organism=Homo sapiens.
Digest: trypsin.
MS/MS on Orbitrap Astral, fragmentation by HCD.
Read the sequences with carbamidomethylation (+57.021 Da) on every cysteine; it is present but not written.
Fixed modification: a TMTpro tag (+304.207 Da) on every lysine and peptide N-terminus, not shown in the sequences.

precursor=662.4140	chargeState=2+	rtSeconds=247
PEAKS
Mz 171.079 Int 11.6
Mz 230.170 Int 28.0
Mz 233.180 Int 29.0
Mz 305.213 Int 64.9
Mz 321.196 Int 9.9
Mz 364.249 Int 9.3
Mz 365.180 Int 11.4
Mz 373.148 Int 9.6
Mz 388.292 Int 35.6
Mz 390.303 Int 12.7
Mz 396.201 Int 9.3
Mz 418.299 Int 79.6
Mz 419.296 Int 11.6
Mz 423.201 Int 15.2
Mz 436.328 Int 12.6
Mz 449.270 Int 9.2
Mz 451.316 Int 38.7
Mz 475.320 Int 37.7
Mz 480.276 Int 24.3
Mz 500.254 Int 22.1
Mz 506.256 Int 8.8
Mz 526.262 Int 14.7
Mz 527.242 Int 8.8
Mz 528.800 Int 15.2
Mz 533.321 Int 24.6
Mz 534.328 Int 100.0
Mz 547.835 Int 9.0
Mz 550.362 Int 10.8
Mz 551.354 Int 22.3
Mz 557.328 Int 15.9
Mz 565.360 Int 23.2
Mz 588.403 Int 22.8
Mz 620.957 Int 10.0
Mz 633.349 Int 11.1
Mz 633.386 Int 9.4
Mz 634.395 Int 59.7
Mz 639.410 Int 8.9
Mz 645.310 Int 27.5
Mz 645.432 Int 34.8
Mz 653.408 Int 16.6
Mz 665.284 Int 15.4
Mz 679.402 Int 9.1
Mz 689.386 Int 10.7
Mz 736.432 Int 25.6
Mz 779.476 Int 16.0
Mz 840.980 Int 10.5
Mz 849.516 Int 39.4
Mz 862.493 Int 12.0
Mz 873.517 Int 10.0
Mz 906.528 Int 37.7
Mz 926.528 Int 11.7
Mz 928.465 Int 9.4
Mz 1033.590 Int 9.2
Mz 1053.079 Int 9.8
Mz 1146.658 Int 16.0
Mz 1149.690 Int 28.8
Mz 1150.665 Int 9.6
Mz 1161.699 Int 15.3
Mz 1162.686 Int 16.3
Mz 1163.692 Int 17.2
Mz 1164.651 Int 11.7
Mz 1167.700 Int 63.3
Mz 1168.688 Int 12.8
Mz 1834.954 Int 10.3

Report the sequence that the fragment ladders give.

Since the precursor at m/z 662.4140 has charge 2+, its neutral mass is 1322.813 Da.

y series, C-terminal end first, starting from the mass of water plus a proton (19.018):
y1 451.316: +432.298 = K(+304.21)
y2 565.360: +114.044 = N
y3 679.402: +114.042 = N
y4 736.432: +57.030 = G
y5 849.516: +113.084 = L/I
y6 906.528: +57.012 = G
Delta (MH+ - last y): 417.29 = L/I with the terminal +304.21

b series | from N-terminus | start H+ (1.007):
b1 418.299: +417.292 = L/I with the terminal +304.21
b2 475.320: +57.021 = G
b3 588.403: +113.083 = L/I
b4 645.432: +57.029 = G
b6 873.517: +228.085 = tentatively M + P, or N + N, order unknown
Last b -> MH+ - H2O (whole peptide): 432.29 = K(+304.21)

LGLGNNK matches; calculated mass 1322.817 Da. The masses do not tell L from I, so that choice is not read from the ladders.

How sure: 99%
Peak identities: 418.299 b1 | 305.213 cleaved tag | 849.516 y5 | 451.316 y1 | 906.528 y6 | 475.320 b2 | 645.432 b4 | 736.432 y4 | 565.360 y2 | 588.403 b3 | 653.408 precursor-18(2+) | 390.303 a1 | 873.517 b6 | 679.402 y3